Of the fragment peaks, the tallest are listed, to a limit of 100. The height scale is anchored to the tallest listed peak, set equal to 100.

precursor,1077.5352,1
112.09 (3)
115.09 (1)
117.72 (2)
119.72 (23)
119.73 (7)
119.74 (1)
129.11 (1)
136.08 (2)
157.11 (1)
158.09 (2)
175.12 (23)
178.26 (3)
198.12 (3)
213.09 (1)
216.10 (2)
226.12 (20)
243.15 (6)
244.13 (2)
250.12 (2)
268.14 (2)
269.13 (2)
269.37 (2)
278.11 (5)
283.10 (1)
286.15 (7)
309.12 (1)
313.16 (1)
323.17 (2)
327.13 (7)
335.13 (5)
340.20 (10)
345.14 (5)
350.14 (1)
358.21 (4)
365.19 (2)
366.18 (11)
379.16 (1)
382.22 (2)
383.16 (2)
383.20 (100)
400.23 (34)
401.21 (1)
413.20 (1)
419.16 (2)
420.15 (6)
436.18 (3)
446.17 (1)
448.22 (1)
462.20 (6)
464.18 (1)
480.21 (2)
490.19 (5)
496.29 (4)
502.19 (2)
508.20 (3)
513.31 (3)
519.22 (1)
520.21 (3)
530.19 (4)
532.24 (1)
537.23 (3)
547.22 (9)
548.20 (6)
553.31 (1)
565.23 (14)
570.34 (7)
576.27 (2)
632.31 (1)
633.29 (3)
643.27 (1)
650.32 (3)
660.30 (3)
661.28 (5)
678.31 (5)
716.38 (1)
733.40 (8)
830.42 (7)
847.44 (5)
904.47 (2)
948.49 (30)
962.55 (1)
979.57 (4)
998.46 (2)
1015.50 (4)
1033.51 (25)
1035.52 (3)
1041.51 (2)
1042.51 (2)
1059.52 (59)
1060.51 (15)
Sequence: ETNYGIPQR
Conf.: 0.99
Modifications: none; Theoretical neutral mass: 1076.5251 Da; Precursor error: +2.6 ppm; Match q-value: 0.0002; Protein match: Small ribosomal subunit protein RACK1 (RACK1, P63244); Protein positions: 49-57; Taxon: Homo sapiens
Annotation: 112.09 -> imm. R-NH3, 129.11 -> imm. R, 136.08 -> imm. Y, 157.11 -> y1-H2O, 175.12 -> y1, 198.12 -> PQ-CO internal, 216.10 -> TN internal, 226.12 -> PQ internal, 250.12 -> NY-CO internal, 278.11 -> NY internal, 335.13 -> NYG internal, 345.14 -> b3, 379.16 -> TNY internal, 382.22 -> y3-H2O, 400.23 -> y3, 436.18 -> TNYG internal, 448.22 -> NYGI internal, 480.21 -> a4, 490.19 -> b4-H2O, 496.29 -> y4-NH3, 508.20 -> b4, 513.31 -> y4, 537.23 -> a5, 547.22 -> b5-H2O, 548.20 -> b5-NH3, 553.31 -> y5-NH3, 565.23 -> b5, 570.34 -> y5, 650.32 -> a6, 660.30 -> b6-H2O, 661.28 -> b6-NH3, 678.31 -> b6, 716.38 -> y6-NH3, 733.40 -> y6, 830.42 -> y7-NH3, 847.44 -> y7, 948.49 -> y8, 1059.52 -> precursor-H2O, 1060.51 -> precursor-NH3

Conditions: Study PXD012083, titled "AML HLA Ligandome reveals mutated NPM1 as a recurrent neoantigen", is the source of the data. The sample originates from Homo sapiens. Sample conditions: clinical group: acute myeloid leukemia; extract: HLA-bound peptides (immunoprecipitation). The samples were not digested with a protease. Fragmentation was done with HCD.